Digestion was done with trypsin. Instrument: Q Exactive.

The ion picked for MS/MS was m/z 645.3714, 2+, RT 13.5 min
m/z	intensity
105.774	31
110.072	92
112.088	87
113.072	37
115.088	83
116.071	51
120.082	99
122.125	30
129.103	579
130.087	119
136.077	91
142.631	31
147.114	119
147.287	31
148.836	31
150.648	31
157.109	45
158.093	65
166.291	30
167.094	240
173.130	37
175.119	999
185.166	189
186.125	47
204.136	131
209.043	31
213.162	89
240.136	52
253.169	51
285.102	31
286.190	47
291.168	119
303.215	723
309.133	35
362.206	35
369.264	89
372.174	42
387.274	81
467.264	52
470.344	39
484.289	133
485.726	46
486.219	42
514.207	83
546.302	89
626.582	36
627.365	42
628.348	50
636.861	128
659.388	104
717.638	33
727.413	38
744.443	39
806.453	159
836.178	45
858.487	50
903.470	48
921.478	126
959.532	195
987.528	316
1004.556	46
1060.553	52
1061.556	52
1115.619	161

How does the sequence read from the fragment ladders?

For precursor m/z 645.3714 and charge 2+: neutral mass 1288.728 Da.

y ions read from the C-terminal end; the starting point is water plus a proton (19.018):
y1 175.119: +156.101 = R
y2 303.215: +128.096 = K
y? 546.302: +243.087 = a gap consistent with D + Q, or E + N, or G + W
y? 659.388: +113.086 = L/I
y? 806.453: +147.065 = F
y? 921.478: +115.025 = D
From the final y ion to the full peptide (MH+): 368.26 = an unassigned stretch

We read the b series from the N-terminus, starting from a proton (1.007):
b2 213.162: +212.155 = a gap consistent with L/I + V
b3 369.264: +156.102 = R
b4 484.289: +115.025 = D
b6 744.443: +260.154 = a gap consistent with F + L/I
b? 858.487: +114.044 = perhaps N, or G + G
b? 987.528: +129.041 = E
b? 1115.619: +128.091 = K
From the final b ion to the full peptide (MH+, water subtracted): 156.11 = R

Together the steps give [212.155]RDFL[114.044]EKR, with each open stretch written as its mass. I and L are not distinguished.

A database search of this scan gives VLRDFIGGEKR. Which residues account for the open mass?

VL accounts for the 212.155 gap (calc. 212.152).
GG accounts for the 114.044 gap (calc. 114.043).
The peptide's calculated mass is 1288.725 Da.

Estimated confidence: 99%
Assigned peaks: 112.088 -> imm. R-NH3 | 120.082 -> imm. F | 157.109 -> y1-H2O | 158.093 -> y1-NH3 | 175.119 -> y1 | 185.166 -> a2 | 213.162 -> b2 | 286.190 -> y2-NH3 | 303.215 -> y2 | 369.264 -> b3 | 467.264 -> b4-NH3 | 484.289 -> b4 | 546.302 -> y5 | 636.861 -> p-NH3++ | 659.388 -> y6 | 727.413 -> b6-NH3 | 744.443 -> b6 | 806.453 -> y7 | 858.487 -> b8 | 903.470 -> y8-H2O | 921.478 -> y8 | 959.532 -> a9 | 987.528 -> b9 | 1060.553 -> y9-NH3 | 1061.556 -> y9-NH3 isotope | 1115.619 -> b10